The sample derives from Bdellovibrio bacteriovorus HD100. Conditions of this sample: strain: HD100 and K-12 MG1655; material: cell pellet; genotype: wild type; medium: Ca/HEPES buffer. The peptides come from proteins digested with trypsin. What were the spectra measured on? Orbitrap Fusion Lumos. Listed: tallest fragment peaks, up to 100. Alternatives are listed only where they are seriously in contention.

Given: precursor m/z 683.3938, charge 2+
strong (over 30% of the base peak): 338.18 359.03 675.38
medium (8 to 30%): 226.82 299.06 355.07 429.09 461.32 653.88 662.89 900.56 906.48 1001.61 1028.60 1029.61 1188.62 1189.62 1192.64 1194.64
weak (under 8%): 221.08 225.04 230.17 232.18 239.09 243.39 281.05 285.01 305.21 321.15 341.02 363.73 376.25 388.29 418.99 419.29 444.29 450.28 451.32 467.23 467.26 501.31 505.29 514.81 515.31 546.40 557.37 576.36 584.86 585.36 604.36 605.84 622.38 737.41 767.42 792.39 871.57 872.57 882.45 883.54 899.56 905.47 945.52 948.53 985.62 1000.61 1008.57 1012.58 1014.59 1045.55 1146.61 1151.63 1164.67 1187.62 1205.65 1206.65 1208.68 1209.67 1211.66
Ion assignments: 305.21: tag ion, 321.15: y2-NH3, 338.18: y2, 450.28: b5^2, 461.32: b1, 467.23: y3, 514.81: b6^2, 546.40: a2, 557.37: b2-NH3, 792.39: y6, 871.57: a5, 899.56: b5, 905.47: y7, 1000.61: a6, 1028.60: b6
Rank 1: [+304.2071]-RIPVEEYR
Confidence: 85%
Also possible: something unlisted (confidence 15%)
Formula: C55[13C]7H101N15[15N]2O17 | Monoisotopic mass: 1364.7737 Da | Backbone bonds with an ion: 4 of 7 | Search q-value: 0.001 | Protein: DNA gyrase subunit A (gyrA, Q6MRR7)